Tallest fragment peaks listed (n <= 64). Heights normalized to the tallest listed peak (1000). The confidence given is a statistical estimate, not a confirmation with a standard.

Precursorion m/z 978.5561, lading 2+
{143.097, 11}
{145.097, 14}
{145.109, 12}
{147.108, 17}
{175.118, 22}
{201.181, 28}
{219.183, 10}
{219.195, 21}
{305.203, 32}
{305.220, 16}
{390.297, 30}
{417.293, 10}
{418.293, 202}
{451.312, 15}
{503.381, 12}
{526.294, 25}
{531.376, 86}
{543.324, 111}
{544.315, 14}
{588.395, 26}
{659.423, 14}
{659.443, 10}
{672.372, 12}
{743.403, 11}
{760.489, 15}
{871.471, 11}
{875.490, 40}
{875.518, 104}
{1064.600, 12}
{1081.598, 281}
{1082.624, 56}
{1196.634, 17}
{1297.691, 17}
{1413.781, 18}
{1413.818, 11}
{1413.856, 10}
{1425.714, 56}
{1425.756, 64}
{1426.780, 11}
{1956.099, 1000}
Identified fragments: 1956.099 [parent+], 1081.598 [y10+], 418.293 [b1+], 543.324 [y5+], 875.518 [b6+], 531.376 [b2+], 1425.714 [y14+], 390.297 [a1+], 588.395 [b3+], 526.294 [y5-NH3+], 175.118 [y1+], 1413.781 [b11+], 1297.691 [y12+], 1196.634 [y11+], 760.489 [b5+], 672.372 [y6+], 503.381 [a2+], 743.403 [y7+], 871.471 [y8+], 659.443 [b4+]
First choice: (+304.21)-LIGATDPLQAEPGTIR
ID confidence: 99%
Alternative assignments: nothing close
Formula: C79[13C]7H146N23[15N]O27 | Calculated mass: 1955.0994 Da | Precursor error: -0.9 ppm | Cleavages seen: 11 of 15 | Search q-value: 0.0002 | Neutral mass: 1955.098 Da | Stretches of unproven order: P7-L8, P12-I15

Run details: Sample: Arachis hypogaea. Conditions of this sample: run type: fraction series; material: shell; extract: high-pH reversed-phase peptide fraction; itraq channels: mixed treatment conditions. The proteins were cleaved with trypsin. Acquisition was done on TripleTOF 5600.